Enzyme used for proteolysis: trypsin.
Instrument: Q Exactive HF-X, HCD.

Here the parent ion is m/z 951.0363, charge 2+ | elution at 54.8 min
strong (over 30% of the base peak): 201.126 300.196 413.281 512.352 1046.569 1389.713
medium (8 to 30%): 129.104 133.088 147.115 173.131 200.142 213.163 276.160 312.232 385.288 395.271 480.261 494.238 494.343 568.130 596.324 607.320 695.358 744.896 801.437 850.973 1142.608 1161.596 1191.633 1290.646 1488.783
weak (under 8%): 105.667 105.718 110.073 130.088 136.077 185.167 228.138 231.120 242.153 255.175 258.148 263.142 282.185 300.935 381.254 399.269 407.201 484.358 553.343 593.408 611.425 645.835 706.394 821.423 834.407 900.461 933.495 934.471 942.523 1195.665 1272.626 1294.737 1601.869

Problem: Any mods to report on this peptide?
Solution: No, none to report.

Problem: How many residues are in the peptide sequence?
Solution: Length: 17 residues.

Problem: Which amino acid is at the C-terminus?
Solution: K = lysine.

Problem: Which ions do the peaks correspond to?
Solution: 147.12 [y1 +K] | 276.16 [y2 +E] | 407.20 [y3 +M] | 494.24 [y4 +S] | 607.32 [y5 +I] | 706.39 [y6 +V] | 821.42 [y7 +D] | 1046.57 [y9 +PK] | 1161.60 [y10 +D] | 1290.65 [y11 +E] | 1389.71 [y12 +V] | 695.36 [y12^2+] | 1488.78 [y13 +V] | 744.90 [y13^2+] | 1601.87 [y14 +L] | 801.44 [y14^2+] | 850.97 [y15^2+ +V] | 201.13 [b2 +SI] | 300.20 [b3 +V] | 413.28 [b4 +L] | 512.35 [b5 +V] | 611.43 [b6 +V] | 1195.67 [b11] | 1294.74 [b12 +V] | 129.10 [y1-18] | 130.09 [y1-17] | 258.15 [y2-18] | 1272.63 [y11-18] | 282.19 [b3-18] | 395.27 [b4-18] | 494.34 [b5-18] | 593.41 [b6-18] | 173.13 [a2] | 385.29 [a4] | 484.36 [a5] | 942.52 [precursor-17^2+] | 185.17 [int IV-28] | 213.16 [int IV] | 312.23 [int VLV] | 553.34 [int PKDVI]

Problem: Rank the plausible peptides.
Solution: SIVLVVEDPKDVISMEK
ID confidence: 99%

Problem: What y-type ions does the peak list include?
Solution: y1, y2, y3, y4, y5, y6, y7, y9, y10, y11, y12, y13, y14 and y15.

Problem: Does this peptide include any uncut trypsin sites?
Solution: Missed sites: 1, after K10.

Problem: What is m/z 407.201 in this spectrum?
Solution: m/z 407.201 is due to y3, that is, the last 3 residues (MEK), charge 1+.